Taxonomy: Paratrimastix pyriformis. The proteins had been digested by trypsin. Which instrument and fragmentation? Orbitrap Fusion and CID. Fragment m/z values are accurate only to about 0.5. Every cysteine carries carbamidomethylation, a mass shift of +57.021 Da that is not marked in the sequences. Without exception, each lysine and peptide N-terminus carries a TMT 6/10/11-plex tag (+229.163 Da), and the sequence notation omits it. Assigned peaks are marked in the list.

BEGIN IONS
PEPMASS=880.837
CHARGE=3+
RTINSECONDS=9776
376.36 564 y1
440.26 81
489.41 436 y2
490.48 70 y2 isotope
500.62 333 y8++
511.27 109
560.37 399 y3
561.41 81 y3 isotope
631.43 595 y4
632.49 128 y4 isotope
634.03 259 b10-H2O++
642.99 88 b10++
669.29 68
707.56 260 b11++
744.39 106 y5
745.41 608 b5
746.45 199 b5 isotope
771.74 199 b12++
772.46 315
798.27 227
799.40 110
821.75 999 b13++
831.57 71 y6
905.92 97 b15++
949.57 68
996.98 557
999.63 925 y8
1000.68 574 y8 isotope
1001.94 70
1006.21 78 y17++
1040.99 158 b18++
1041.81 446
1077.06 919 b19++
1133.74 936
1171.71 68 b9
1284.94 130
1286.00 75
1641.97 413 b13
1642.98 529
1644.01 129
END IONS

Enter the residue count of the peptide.
Residue count: 21.

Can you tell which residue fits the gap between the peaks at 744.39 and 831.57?
Spacing 87.18 -> serine (S), residue mass 87.03.

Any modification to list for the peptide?
Negative.

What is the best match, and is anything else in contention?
{"SLSLDPPMTLEEVPASIAALK": "99%"}

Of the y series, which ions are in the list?
y1, y2, y3, y4, y5, y6, y8 and y17.

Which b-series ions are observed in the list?
b5, b9, b10, b11, b12, b13, b15, b18 and b19.